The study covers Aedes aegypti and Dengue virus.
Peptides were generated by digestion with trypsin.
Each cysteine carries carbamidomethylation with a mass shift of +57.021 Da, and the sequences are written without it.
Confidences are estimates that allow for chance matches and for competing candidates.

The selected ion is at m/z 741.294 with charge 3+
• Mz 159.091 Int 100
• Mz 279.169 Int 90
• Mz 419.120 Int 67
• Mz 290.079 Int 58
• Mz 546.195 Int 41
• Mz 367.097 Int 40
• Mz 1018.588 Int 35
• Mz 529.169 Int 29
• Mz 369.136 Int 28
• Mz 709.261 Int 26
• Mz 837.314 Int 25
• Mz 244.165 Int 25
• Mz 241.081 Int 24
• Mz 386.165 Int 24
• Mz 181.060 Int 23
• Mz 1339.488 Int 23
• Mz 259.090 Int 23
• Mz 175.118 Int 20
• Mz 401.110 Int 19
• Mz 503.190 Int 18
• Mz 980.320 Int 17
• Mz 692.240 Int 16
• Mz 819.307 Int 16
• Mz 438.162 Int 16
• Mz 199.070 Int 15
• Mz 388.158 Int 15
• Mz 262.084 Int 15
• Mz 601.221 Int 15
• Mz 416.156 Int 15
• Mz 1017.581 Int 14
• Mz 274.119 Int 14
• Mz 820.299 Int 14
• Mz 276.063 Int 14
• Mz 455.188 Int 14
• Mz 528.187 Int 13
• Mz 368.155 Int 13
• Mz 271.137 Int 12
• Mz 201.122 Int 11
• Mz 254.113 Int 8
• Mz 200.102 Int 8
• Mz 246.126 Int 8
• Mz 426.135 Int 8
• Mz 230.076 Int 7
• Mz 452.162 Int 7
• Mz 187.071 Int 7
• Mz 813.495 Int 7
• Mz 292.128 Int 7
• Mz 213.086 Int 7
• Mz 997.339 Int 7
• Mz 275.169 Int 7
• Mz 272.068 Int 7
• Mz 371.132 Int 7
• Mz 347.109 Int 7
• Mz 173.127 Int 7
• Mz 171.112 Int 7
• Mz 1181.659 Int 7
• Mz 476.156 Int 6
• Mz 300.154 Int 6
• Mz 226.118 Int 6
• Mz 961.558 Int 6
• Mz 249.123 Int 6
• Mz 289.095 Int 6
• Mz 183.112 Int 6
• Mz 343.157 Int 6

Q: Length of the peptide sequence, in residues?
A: 17 residues.

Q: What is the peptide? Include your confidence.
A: QAADCYQCLNDWCEEFL
Posterior probability: 0.99
Not ruled out: none

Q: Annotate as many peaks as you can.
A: 159.091 (imm. W), 187.071 (internal AD), 200.102 (b2), 230.076 (internal ND), 241.081 (internal EE-H2O), 246.126 (internal CL-CO), 254.113 (b3-NH3), 259.090 (internal EE), 262.084 (internal CE-CO), 271.137 (b3), 272.068 (internal CE-H2O), 274.119 (internal CL), 276.063 (internal DC), 279.169 (y2), 289.095 (internal QC), 290.079 (internal CE), 292.128 (internal YQ), 343.157 (internal LND), 368.155 (b4-H2O), 369.136 (b4-NH3), 386.165 (b4), 401.110 (internal CEE-H2O), 416.156 (internal NDW), 419.120 (internal CEE), 476.156 (internal WCE), 503.190 (internal CLND), 528.187 (b5-H2O), 529.169 (b5-NH3), 546.195 (b5), 692.240 (b6-NH3), 709.261 (b6), 819.307 (b7-H2O), 820.299 (b7-NH3), 837.314 (b7), 980.320 (b8-NH3), 997.339 (b8), 1339.488 (b11)